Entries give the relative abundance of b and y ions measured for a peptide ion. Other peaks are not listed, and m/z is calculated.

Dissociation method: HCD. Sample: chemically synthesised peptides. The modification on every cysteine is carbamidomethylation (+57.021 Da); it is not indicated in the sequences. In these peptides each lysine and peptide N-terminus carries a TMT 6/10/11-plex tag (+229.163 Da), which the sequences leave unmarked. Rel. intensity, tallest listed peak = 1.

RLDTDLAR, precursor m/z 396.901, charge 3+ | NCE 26
175.119 : 0.24 y1
193.639 : 0.06 b1(2+)
246.156 : 0.11 y2
307.695 : 1.00 b3(2+)
358.219 : 0.03 b4(2+)
359.240 : 0.38 y3
415.732 : 0.67 b5(2+)
472.274 : 0.19 b6(2+)
474.267 : 0.15 y4
507.793 : 0.21 b7(2+)
575.315 : 0.39 y5
690.342 : 0.03 y6
803.426 : 0.02 y7
830.457 : 0.02 b5
943.541 : 0.01 b6

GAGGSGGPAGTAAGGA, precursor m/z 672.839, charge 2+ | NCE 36
147.076 : 0.12 y2
204.098 : 0.11 y3
275.135 : 0.09 y4
287.192 : 0.01 b1
346.172 : 0.03 y5
358.229 : 0.05 b2
415.250 : 0.03 b3
447.220 : 0.01 y6
472.272 : 0.07 b4
504.241 : 0.01 y7
559.304 : 0.10 b5
616.325 : 0.17 b6
672.331 : 0.06 y9
673.347 : 1.00 b7
770.399 : 0.02 b8
841.437 : 0.28 b9
898.458 : 0.13 b10
999.506 : 0.11 b11
1070.543 : 0.06 b12
1141.580 : 0.01 b13

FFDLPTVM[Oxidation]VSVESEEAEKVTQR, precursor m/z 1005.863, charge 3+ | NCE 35
175.119 : 0.25 y1
303.178 : 0.05 y2
377.239 : 0.20 b1
404.225 : 0.08 y3
430.779 : 0.11 y5(2+)
503.294 : 0.06 y4
524.307 : 0.09 b2
530.819 : 0.09 y7(2+)
595.341 : 0.08 y8(2+)
639.334 : 1.00 b3
659.862 : 0.06 y9(2+)
703.378 : 0.15 y10(2+)
752.418 : 0.66 b4
817.433 : 0.08 y12(2+)
860.552 : 0.08 y5
860.949 : 0.09 y13(2+)
910.484 : 0.08 y14(2+)
950.518 : 0.23 b6
1049.587 : 0.23 b7
1060.631 : 0.09 y7
1196.622 : 0.09 b8
1318.716 : 0.11 y9
1405.748 : 0.12 y10
1534.791 : 0.17 y11
1720.891 : 0.11 y13

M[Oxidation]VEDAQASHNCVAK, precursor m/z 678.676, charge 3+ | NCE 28
376.276 : 0.38 y1
377.206 : 0.09 b1
447.313 : 0.85 y2
479.261 : 0.88 y6(2+)
522.777 : 0.44 y7(2+)
546.381 : 0.51 y3
558.295 : 0.22 y8(2+)
605.317 : 0.06 b3
607.787 : 0.62 b9(2+)
622.324 : 0.05 y9(2+)
657.843 : 0.79 y10(2+)
664.809 : 1.00 b10(2+)
706.412 : 0.82 y4
715.356 : 0.05 y11(2+)
720.344 : 0.41 b4
744.824 : 0.62 b11(2+)
779.878 : 0.05 y12(2+)
791.381 : 0.05 b5
794.358 : 0.39 b12(2+)
820.455 : 0.88 y5
829.412 : 0.14 y13(2+)
829.877 : 0.26 b13(2+)
919.439 : 0.10 b6
957.514 : 0.10 y6
990.476 : 0.13 b7
1044.546 : 0.07 y7
1077.508 : 0.31 b8

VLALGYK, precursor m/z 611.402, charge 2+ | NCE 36
329.239 : 1.00 b1
376.276 : 0.39 y1
442.323 : 0.67 b2
513.360 : 0.84 b3
539.339 : 0.21 y2
596.361 : 0.87 y3
626.444 : 0.44 b4
683.465 : 0.29 b5
709.445 : 0.54 y4
780.482 : 0.62 y5
846.529 : 0.15 b6
893.566 : 0.81 y6